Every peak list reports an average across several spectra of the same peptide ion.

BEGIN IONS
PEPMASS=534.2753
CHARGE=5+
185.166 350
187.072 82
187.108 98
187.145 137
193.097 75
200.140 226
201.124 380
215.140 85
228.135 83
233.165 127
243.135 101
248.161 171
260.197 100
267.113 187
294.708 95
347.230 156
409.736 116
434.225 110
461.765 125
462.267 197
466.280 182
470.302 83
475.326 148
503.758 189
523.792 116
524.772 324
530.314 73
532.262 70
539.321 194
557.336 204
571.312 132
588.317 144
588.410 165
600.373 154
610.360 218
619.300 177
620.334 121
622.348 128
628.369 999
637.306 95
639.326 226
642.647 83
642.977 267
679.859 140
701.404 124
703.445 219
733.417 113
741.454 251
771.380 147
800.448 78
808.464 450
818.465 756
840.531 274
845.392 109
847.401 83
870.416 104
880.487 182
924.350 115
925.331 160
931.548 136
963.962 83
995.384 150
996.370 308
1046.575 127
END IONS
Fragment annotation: 187.072 is int. AD; 201.124 is int. VT; 215.140 is int. LE-CO; 243.135 is int. LE; 248.161 is y2; 267.113 is int. EH; 294.708 is y5^2; 347.230 is y3; 409.736 is y7^2; 466.280 is y8^2; 470.302 is b4; 475.326 is y4; 523.792 is y9^2; 539.321 is b5-H2O; 557.336 is b5; 588.410 is y5; 600.373 is a6; 610.360 is b6-H2O; 619.300 is y17^3; 628.369 is b6; 642.977 is y18^3; 703.445 is y6; 741.454 is b7; 771.380 is y14^2; 800.448 is y7-H2O; 818.465 is y7; 931.548 is y8; 963.962 is y18^2; 1046.575 is y9
Candidates: {"KVLESAIANAEHN(+0.98)DGADIDDLKVTK": "leaning", "KVLESAIAN(+0.98)AEHNDGADIDDLKVTK": "doubtful"}
The site of the modification is ambiguous.
From protein: Large ribosomal subunit protein uL22 (rplV, P61175) | Organism: Escherichia coli

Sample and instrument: Derived from Escherichia coli. Note that fragmentation was by HCD.